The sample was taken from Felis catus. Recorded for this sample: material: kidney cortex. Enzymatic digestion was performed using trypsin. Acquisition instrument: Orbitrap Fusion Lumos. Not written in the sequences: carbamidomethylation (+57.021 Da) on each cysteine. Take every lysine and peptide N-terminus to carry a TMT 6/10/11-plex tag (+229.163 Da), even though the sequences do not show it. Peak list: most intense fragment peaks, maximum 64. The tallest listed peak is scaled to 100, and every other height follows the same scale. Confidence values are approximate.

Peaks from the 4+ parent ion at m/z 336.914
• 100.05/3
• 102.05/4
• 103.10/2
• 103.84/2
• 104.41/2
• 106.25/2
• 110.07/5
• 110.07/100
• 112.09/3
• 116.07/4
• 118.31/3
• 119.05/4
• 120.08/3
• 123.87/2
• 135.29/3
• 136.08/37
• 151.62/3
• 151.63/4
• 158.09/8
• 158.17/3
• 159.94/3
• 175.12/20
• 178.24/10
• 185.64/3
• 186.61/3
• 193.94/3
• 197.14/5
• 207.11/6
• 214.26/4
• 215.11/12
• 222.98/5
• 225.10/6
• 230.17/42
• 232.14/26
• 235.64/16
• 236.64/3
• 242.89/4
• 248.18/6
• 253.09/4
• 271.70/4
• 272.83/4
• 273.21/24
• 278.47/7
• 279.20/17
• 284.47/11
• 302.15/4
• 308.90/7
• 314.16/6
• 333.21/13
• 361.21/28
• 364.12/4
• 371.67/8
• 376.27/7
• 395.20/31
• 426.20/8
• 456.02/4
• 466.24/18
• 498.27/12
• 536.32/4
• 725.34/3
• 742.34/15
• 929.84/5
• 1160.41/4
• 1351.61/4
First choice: MHEDHAYGR
Confidence: 99%
Not ruled out: nothing close
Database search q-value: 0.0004; Taxon: Felis catus; Observed mass: 1343.627 Da; Order not shown by the fragments: none
Assigned peaks:
102.05	E immonium
110.07	H immonium
112.09	R-NH3 immonium
136.08	Y immonium
158.09	y1-NH3
175.12	y1
215.11	y2-NH3
225.10	internal DH-CO
230.17	tag ion
232.14	y2
253.09	internal DH
302.15	y5^2
314.16	b3^2
333.21	a1
361.21	b1
371.67	b4^2
395.20	y3
466.24	y4
498.27	b2
742.34	b4